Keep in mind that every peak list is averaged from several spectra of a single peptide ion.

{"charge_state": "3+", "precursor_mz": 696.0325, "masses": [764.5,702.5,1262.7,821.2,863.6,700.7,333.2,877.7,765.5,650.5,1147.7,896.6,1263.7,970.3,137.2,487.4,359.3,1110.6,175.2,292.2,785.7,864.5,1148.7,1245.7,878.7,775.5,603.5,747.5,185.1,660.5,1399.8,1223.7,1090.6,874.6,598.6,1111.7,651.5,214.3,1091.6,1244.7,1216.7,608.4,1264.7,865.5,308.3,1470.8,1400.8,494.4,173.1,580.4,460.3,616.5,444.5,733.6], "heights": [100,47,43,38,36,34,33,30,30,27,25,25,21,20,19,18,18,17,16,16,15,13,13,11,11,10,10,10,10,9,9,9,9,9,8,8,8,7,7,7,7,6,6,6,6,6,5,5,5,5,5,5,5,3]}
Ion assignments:
ion	m/z
y(6)	764.5
y(11)	1262.7
y(15) 2+	821.2
y(7)	863.6
y(12) 2+	700.7
b(3)	333.2
y(16) 2+	877.7
y(6) iso1	765.5
y(5)	650.5
y(10)	1147.7
y(11) iso1	1263.7
y(18) 2+	970.3
y(4)	487.4
y(3)	359.3
b(11)	1110.6
y(1)	175.2
y(14) 2+	785.7
y(10) iso1	1148.7
y(11)-NH3	1245.7
b(12)-H2O 2+	603.5
y(6)-NH3	747.5
y(12)	1399.8
b(12)	1223.7
y(9)	1090.6
b(11) iso1	1111.7
y(5) iso1	651.5
y(9) iso1	1091.6
y(13)	1470.8
y(12) iso1	1400.8
b(6)	616.5
First choice: FGQLAVAHN[Deamidated]GNLVNYQALR
Confidence in the match: more likely than not
Other contenders: FGQLAVAHNGN[Deamidated]LVNYQALR [less likely]

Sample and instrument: The biological material was derived from Zea mays. Fragmentation type: HCD. The fragment scans are low resolution (about ±0.5 m/z).